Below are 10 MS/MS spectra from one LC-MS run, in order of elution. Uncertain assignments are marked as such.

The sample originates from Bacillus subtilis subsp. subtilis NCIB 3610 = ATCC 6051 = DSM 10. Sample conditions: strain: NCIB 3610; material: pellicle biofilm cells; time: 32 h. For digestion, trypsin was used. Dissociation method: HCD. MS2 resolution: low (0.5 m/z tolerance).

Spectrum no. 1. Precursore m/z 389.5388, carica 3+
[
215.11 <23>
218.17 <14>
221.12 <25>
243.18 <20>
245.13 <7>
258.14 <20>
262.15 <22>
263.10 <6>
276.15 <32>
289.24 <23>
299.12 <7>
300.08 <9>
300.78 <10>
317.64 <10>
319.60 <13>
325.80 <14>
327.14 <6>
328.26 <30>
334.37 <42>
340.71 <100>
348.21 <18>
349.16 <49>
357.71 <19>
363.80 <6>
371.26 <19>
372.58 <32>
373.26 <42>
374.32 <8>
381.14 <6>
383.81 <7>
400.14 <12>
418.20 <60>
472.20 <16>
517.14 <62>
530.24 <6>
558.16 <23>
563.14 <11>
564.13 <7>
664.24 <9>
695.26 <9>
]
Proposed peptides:
#1 RTENGHVPTR, probability 90%
Monoisotopic mass: 1165.5952 Da
Protein's organism: Bacillus subtilis
Annotated peaks: 373.26 is y3+ | 276.15 is y2+ | 558.16 is b5+ | 258.14 is b2+ | 348.21 is b6++ | 472.20 is y4+ | 695.26 is b6+ | 374.32 is y3+ isotope | 383.81 is precursor-H2O+++

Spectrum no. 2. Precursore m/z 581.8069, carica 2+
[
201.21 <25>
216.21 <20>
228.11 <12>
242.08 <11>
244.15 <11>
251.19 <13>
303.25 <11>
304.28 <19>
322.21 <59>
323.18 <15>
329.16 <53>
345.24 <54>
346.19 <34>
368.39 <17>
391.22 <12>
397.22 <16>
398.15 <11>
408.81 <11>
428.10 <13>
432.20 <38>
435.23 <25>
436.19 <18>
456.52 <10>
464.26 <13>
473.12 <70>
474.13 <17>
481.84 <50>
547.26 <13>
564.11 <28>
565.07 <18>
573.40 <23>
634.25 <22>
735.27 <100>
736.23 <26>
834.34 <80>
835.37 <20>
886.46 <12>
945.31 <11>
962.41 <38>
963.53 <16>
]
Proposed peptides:
#1 SLQVTSDERK, probability 99%
Monoisotopic mass: 1161.5990 Da
Protein's organism: Bacillus subtilis
Annotated peaks: 735.27 is y6+ | 834.34 is y7+ | 329.16 is b3+ | 481.84 is y8++ | 432.20 is y3+ | 962.41 is y8+ | 736.23 is y6+ isotope | 201.21 is b2+ | 634.25 is y5+ | 835.37 is y7+ isotope | 368.39 is y6++ | 963.53 is y8+ isotope | 428.10 is b4+ | 547.26 is y4+ | 408.81 is y7-H2O++ | 303.25 is y2+

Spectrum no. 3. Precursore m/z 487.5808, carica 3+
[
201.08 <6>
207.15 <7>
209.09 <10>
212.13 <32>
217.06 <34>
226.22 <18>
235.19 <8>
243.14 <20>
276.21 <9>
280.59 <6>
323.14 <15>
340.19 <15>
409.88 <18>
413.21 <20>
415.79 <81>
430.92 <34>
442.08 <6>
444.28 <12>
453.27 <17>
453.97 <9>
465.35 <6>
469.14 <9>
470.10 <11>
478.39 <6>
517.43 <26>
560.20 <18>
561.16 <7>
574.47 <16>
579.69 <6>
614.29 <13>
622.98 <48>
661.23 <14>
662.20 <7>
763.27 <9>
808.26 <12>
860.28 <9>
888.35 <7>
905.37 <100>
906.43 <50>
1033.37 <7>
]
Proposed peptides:
#1 TDPNKPFTFHTR, probability 99%
Monoisotopic mass: 1459.7208 Da
Protein's organism: Bacillus subtilis
Annotated peaks: 905.37 is y7+ | 415.79 is y10+++ | 906.43 is y7+ isotope | 622.98 is y10++ | 217.06 is b2+ | 517.43 is y8++ | 413.21 is y3+ | 560.20 is y4+ | 453.27 is y7++ | 574.47 is y9++ | 661.23 is y5+ | 614.29 is y10-NH3++ or y10-H2O++ | 808.26 is y6+ | 444.28 is y7-H2O++ | 276.21 is y2+ | 453.97 is y11+++ | 888.35 is y7-NH3+ | 561.16 is y4+ isotope | 207.15 is y3++ | 662.20 is y5+ isotope | 1033.37 is y8+ | 442.08 is b8-H2O++ | 280.59 is y4++

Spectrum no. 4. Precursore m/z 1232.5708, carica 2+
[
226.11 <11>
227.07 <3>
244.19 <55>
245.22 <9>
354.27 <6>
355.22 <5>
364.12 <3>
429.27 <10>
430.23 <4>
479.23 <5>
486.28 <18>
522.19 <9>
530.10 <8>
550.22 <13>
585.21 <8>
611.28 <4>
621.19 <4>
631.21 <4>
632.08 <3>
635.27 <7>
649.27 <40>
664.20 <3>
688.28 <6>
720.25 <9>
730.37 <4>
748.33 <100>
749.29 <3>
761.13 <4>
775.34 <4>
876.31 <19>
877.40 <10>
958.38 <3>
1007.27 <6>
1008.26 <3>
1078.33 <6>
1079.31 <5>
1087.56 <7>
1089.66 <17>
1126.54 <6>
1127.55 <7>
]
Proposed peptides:
#1 TADTTRDDMAFLSYTSGTTGQPK, probability 99%
Monoisotopic mass: 2463.1224 Da
Protein's organism: Bacillus subtilis
Annotated peaks: 244.19 is y2+ | 876.31 is b8+ or y9+ | 226.11 is y2-H2O+ | 429.27 is y4+ | 720.25 is y14-H2O++ | 530.10 is y5+ | 1007.27 is b9+ | 688.28 is y7+ | 1126.54 is y11+ | 354.27 is y3-H2O+ | 1078.33 is b10+ | 631.21 is y6+ | 775.34 is y8+ | 761.13 is b7+ | 430.23 is y4+ isotope | 1008.26 is b9+ isotope

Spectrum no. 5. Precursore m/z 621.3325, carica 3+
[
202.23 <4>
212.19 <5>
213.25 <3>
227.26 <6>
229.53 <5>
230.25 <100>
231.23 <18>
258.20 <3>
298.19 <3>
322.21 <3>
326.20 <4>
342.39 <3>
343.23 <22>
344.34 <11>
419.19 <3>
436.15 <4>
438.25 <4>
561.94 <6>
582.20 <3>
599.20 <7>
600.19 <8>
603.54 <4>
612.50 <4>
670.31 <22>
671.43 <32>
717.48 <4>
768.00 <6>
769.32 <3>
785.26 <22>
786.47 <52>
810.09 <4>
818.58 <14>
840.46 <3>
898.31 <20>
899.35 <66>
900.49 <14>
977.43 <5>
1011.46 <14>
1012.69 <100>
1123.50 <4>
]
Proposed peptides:
#1 LITTNDNIHALAFYQK, probability 90%
Monoisotopic mass: 1860.9734 Da
Protein's organism: Bacillus subtilis
Annotated peaks: 785.26 is b14-H2O++ | 818.58 is y14++ | 227.26 is b2+ | 768.00 is y13++ | 977.43 is y8+ | 717.48 is y12++ | 438.25 is y3+ | 769.32 is y6+ | 258.20 is y2-NH3+ | 840.46 is y7+

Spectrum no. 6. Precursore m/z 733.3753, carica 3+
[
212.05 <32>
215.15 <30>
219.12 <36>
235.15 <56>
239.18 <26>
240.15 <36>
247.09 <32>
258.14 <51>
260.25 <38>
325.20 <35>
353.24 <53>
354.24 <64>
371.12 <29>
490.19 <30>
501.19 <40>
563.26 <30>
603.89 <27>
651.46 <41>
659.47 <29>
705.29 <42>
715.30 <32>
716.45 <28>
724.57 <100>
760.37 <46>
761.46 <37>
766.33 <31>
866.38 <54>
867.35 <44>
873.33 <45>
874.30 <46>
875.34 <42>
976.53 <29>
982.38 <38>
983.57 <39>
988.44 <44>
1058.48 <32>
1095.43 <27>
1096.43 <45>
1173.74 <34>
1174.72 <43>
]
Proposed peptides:
#1 FVPNQAMSVHVSDGLDVNIR, probability 60%
Annotated peaks: 988.44 is y9+ | 651.46 is y18+++ | 501.19 is y4+ | 219.12 is a2+ | 247.09 is b2+ | 976.53 is y18++ | 603.89 is y11-H2O++

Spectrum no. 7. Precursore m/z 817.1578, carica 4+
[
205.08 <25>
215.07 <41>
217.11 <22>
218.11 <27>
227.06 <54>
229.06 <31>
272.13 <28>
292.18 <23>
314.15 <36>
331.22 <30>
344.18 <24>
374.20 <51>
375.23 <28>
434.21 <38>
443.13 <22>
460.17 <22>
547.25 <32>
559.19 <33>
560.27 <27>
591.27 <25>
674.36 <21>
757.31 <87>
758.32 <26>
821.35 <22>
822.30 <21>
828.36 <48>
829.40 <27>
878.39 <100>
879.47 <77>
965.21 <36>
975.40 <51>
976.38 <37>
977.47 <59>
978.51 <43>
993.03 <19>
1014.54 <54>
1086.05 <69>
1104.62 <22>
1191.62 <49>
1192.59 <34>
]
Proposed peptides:
#1 LIM(ox)GTSADYKPFEYKEGDNIVGFDVELAK, probability 90%
Monoisotopic mass: 3264.5900 Da
Protein's organism: Bacillus subtilis
Annotated peaks: 878.39 is y8+ | 977.47 is y9+ | 227.06 is b2+ | 374.20 is b3+ | 978.51 is y9+ isotope | 314.15 is y3-NH3+ | 559.19 is y5+ | 331.22 is y3+ | 218.11 is y2+ | 591.27 is a6+ | 460.17 is y4+ | 443.13 is y4-NH3+ | 821.35 is y7+ | 674.36 is y6+

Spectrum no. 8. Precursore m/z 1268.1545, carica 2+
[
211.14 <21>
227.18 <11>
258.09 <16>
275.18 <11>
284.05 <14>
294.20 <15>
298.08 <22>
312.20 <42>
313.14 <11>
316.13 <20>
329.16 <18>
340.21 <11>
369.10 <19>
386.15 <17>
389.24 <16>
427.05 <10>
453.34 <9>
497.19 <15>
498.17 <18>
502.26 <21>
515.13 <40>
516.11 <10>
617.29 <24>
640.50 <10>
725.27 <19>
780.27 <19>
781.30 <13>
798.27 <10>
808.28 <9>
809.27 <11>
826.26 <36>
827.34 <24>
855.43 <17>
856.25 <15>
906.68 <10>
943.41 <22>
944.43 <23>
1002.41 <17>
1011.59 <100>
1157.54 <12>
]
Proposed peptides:
#1 AQEGEPLTPELLTNVYYDLNKK, probability 99%
Monoisotopic mass: 2534.2904 Da
Protein's organism: Bacillus subtilis
Annotated peaks: 312.20 is b3-NH3+ | 515.13 is b5+ | 826.26 is b8+ | 827.34 is b8+ isotope | 617.29 is y5+ | 943.41 is y7+ | 502.26 is y4+ | 780.27 is y6+ | 369.10 is b4-NH3+ | 725.27 is b7+ | 498.17 is b5-NH3+ | 329.16 is b3+ | 855.43 is y14++ | 386.15 is b4+ | 389.24 is y3+ | 258.09 is y2-NH3+ | 497.19 is b5-H2O+ | 809.27 is b8-NH3+ | 275.18 is y2+ | 516.11 is b5+ isotope | 808.28 is b8-H2O+

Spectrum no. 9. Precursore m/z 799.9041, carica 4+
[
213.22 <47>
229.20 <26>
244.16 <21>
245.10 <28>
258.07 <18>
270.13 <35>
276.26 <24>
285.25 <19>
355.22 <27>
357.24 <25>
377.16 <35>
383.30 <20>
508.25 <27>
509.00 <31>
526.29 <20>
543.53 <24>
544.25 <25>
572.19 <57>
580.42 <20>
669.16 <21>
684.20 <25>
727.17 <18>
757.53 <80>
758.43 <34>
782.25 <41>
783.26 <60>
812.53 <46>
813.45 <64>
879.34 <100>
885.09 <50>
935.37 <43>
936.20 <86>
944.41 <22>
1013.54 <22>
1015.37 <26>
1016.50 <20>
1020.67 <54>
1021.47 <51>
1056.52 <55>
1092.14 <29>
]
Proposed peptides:
#1 VLGISC(cam)ISNAAAGILDQPLSHDEVMEVTEK, probability 90%
Monoisotopic mass: 3195.5792 Da
Protein's organism: Bacillus subtilis
Annotated peaks: 879.34 is y15++ | 757.53 is y13++ | 1056.52 is y19++ | 1020.67 is y18++ | 213.22 is b2+ | 935.37 is y16++ | 270.13 is b3+ | 377.16 is y3+ | 508.25 is b10++ | 355.22 is a4+ | 1015.37 is b10+ | 276.26 is y2+ | 944.41 is b9+ | 1016.50 is b10+ isotope | 383.30 is b4+ | 258.07 is y2-H2O+

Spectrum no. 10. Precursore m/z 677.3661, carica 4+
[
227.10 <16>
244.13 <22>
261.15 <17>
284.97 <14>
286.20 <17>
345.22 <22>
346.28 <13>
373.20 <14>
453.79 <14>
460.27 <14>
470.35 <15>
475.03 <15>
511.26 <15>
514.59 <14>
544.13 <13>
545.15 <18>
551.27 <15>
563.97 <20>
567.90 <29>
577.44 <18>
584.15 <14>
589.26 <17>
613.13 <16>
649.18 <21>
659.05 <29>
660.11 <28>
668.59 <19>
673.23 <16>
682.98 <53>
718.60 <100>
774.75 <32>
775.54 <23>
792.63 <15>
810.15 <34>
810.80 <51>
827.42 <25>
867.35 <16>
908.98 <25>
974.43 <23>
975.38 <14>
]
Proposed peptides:
#1 VGNIMGAALFLALASTIDQGRFDTPK, probability 90%
Monoisotopic mass: 2705.4211 Da
Protein's organism: Bacillus subtilis
Annotated peaks: 718.60 is y13++ | 682.98 is y12++ or y19-H2O+++ | 810.80 is y15++ | 774.75 is y14++ | 827.42 is b9+ | 974.43 is b10+ | 345.22 is y3+ | 244.13 is y2+ | 589.26 is y5-H2O+ or y10++ | 227.10 is y2-NH3+ | 867.35 is y16++ | 673.23 is precursor-H2O++++ | 975.38 is b10+ isotope | 460.27 is y4+